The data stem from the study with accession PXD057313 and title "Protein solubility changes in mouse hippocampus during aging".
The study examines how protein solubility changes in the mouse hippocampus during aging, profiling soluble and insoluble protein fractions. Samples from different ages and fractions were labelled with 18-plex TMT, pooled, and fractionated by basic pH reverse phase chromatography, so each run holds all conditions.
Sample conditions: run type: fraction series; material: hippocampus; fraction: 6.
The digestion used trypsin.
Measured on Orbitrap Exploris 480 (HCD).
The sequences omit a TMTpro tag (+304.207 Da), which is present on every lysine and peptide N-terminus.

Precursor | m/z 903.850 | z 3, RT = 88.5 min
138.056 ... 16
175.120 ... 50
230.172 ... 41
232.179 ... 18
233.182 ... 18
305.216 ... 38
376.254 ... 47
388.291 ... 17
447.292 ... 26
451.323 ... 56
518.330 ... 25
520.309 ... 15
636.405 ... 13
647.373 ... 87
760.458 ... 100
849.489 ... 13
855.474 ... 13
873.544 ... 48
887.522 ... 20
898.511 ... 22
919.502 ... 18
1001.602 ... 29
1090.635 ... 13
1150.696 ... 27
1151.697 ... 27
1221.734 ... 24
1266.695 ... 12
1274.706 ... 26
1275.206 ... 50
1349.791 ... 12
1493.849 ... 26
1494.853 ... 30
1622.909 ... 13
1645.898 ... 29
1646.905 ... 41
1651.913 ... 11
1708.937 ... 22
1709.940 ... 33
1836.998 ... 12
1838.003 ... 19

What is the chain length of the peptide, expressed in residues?
Residue count: 21.

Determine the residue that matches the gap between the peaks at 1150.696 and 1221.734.
The separation is 71.038, consistent with alanine (A) at residue mass 71.037.

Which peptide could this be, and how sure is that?
AAAELLQSQGSQAGGSQTLKR (0.99)

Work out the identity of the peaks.
b5 (760.458), b4 (647.373), y1 (175.120), b6 (873.544), b1 (376.254), intact tag (305.216), y14 13C (1709.940), y12 13C (1494.853), b7 (1001.602), y8 13C (1151.697), y8 (1150.696), b2 (447.292), y12 (1493.849), b3 (518.330), y9 (1221.734), y14 (1708.937), y15 13C (1838.003), y15 (1836.998), y10 (1349.791)

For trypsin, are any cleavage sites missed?
No cut occurred after K20, so the count is 1.

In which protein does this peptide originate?
Septin-6 (Septin6, Q9R1T4), residues 401 to 421.

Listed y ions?
y1, y8, y9, y10, y12, y14 and y15.